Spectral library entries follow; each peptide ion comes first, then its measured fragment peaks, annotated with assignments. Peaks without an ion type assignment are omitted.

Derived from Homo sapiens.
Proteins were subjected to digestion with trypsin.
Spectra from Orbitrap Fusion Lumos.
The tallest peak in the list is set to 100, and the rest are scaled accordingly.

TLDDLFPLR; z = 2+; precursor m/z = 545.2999
```text
* 988.546 [6] y8
* 875.462 [100] y7
* 760.435 [20] y6
* 645.407 [23] y5
* 532.324 [28] y4
* 445.193 [4] b4
* 385.257 [19] y3
* 368.230 [6] y3-NH3
* 344.146 [5] int(LDD)
* 330.165 [5] b3
* 215.139 [19] b2
* 187.144 [99] a2
* 175.119 [9] y1
* 158.092 [3] y1-NH3
* 120.081 [38] immonium F
```
Confidence: 0.99

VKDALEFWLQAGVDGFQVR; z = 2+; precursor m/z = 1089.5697
```text
* 1651.830 [58] y14
* 1522.778 [84] y13
* 1375.720 [100] y12
* 1189.621 [90] y11
* 1076.537 [88] y10
* 948.487 [63] y9
* 877.449 [53] y8
* 803.425 [29] b7
* 721.361 [29] y6
* 656.358 [31] b6
* 606.333 [98] y5
* 429.200 [22] int(DALE)
* 343.159 [26] int(AGVD)
* 274.187 [17] y2
* 175.119 [20] y1
```
Confidence: 0.99

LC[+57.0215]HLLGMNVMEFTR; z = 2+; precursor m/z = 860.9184
```text
* 1447.733 [14] y12
* 1310.660 [42] y11
* 1197.576 [100] y10
* 1084.493 [82] y9
* 1027.469 [12] y8
* 896.429 [14] y7
* 851.914 [4] parent-H2O++
* 782.387 [5] y6
* 724.361 [16] y12++
* 683.317 [6] y5
* 637.350 [8] b5
* 524.267 [22] b4
* 496.271 [10] a4
* 423.237 [6] y3
* 411.181 [60] b3
* 298.097 [10] int(C[+57.0215]H)
* 274.124 [3] b2
* 251.150 [21] int(HL)
* 223.155 [15] int(HL-CO)
* 175.118 [5] y1
```
Confidence: 0.99

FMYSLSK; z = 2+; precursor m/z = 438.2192
```text
* 728.364 [34] y6
* 597.324 [54] y5
* 434.260 [25] y4
* 347.228 [15] y3
* 295.112 [6] int(MY)
* 251.121 [55] a2
* 234.145 [37] y2
* 201.124 [9] int(SL)
* 173.129 [9] int(SL-CO)
* 147.112 [22] y1
* 136.075 [37] immonium Y
* 130.086 [10] y1-NH3
* 129.102 [29] y1-H2O
* 120.080 [100] immonium F
* 104.052 [9] immonium M
```
Confidence: 0.99